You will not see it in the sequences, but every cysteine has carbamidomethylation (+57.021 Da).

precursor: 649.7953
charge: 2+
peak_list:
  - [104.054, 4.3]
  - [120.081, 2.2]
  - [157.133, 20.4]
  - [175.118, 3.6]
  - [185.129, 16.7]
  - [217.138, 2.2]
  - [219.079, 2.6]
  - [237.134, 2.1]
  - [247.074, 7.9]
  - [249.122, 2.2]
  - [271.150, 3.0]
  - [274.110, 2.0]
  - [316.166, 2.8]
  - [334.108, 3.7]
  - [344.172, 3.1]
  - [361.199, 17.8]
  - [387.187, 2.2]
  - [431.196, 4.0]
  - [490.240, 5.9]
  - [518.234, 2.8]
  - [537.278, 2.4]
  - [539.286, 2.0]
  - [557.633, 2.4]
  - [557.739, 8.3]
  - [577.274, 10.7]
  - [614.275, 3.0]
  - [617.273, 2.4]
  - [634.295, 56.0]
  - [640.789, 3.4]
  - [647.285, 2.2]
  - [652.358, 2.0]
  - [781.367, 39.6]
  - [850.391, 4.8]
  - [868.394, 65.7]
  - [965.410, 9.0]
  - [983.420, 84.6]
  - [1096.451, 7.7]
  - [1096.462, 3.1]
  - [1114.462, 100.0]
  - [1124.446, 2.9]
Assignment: ALMDSFGSEWR
How sure: confident
Modified residues: none
Calculated monoisotopic mass: 1297.5761 Da
Error: -0.1 ppm
Bond coverage: 10 of 10
Neutral mass: 1297.576 Da
Peak labels: 1114.462 (y9) | 983.420 (y8) | 868.394 (y7) | 634.295 (y5) | 781.367 (y6) | 157.133 (a2) | 361.199 (y2) | 185.129 (b2) | 577.274 (y4) | 965.410 (y8-H2O) | 557.739 (y9 2+) | 247.074 (MD internal) | 1096.451 (y9-H2O) | 490.240 (y3) | 850.391 (y7-H2O) | 104.054 (immonium M) | 431.196 (b4) | 334.108 (MDS internal) | 175.118 (y1) | 640.789 (precursor-H2O 2+) | 344.172 (y2-NH3) | 614.275 (y10 2+) | 518.234 (b5) | 316.166 (b3) | 219.079 (MD-CO internal) | 617.273 (y5-NH3) | 647.285 (b6-H2O) | 120.081 (immonium F)

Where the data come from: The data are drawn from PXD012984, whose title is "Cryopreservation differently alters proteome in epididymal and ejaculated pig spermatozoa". Biological source: Sus scrofa domesticus. Recorded for this sample: material: spermatozoa. Proteolysis was carried out with trypsin. For these measurements the instrument was TripleTOF 5600.